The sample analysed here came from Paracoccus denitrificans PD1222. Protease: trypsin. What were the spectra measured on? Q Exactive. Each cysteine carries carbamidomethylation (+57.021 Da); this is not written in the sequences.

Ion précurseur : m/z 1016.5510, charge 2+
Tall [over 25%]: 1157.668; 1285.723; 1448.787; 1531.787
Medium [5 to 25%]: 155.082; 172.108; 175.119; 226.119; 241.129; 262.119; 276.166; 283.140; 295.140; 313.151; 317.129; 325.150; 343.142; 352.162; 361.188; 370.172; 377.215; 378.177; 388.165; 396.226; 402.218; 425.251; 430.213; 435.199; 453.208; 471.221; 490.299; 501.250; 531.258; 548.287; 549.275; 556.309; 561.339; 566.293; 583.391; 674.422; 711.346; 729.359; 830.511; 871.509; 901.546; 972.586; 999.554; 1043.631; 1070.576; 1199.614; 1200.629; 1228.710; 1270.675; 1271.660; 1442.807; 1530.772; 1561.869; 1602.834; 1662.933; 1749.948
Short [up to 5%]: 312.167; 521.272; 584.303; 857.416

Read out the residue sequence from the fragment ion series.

Since the precursor at m/z 1016.5510 has charge 2+, its neutral mass is 2031.087 Da.

y series, C-terminal residue first, counted from water plus a proton (19.018):
y1 175.119: +156.101 = R
y2 276.166: +101.047 = T
y3 377.215: +101.049 = T
y4 490.299: +113.084 = L/I
y5 561.339: +71.040 = A
y6 674.422: +113.083 = L/I
y 830.511: +156.089 = maybe R, or G + V; order not shown
y 901.546: +71.035 = A
y 972.586: +71.040 = A
y 1043.631: +71.045 = A
y 1157.668: +114.037 = N
y 1228.710: +71.042 = A
y 1285.723: +57.013 = G
y 1448.787: +163.064 = Y
y 1561.869: +113.082 = L/I
y 1662.933: +101.064 = T
y 1749.948: +87.015 = S
MH+ minus the last y ion: 282.15 = an unresolved gap

Start at 1.007 (a proton) and follow the b series from the N-terminus:
b2 155.082: +154.075 = maybe G + P; order not shown
b3 283.140: +128.058 = Q
b4 370.172: +87.032 = S
b5 471.221: +101.049 = T
b6 584.303: +113.082 = L/I

Together the steps give {154.075}QSTLYGANAAA{156.089}LALTTR, with each open stretch written as its mass. L stands for leucine or isoleucine, which have the same mass.

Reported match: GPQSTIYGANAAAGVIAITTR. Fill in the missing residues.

The gap of 154.075 is GP, calculated 154.074.
The gap of 156.089 is GV, calculated 156.090.
Peptide mass: 2031.075 Da (calculated).

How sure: 90%
Marked peaks: y(1) 175.12; y(2) 276.17; y(3) 377.22; y(4) 490.30; y(5) 561.34; y(6) 674.42; y(8) 830.51; y(9) 901.55; y(10) 972.59; y(11) 1043.63; y(12) 1157.67; y(13) 1228.71; y(14) 1285.72; y(15) 1448.79; y(16) 1561.87; y(17) 1662.93; y(18) 1749.95; b(2) 155.08; b(3) 283.14; b(4) 370.17; b(5) 471.22; b(6) 584.30; b(4)-H2O 352.16; b(5)-H2O 453.21; b(6)-H2O 566.29; b(7)-H2O 729.36; b(9)-H2O 857.42; a(6) 556.31; internal PQ 226.12; internal PQS-H2O 295.14; internal PQS 313.15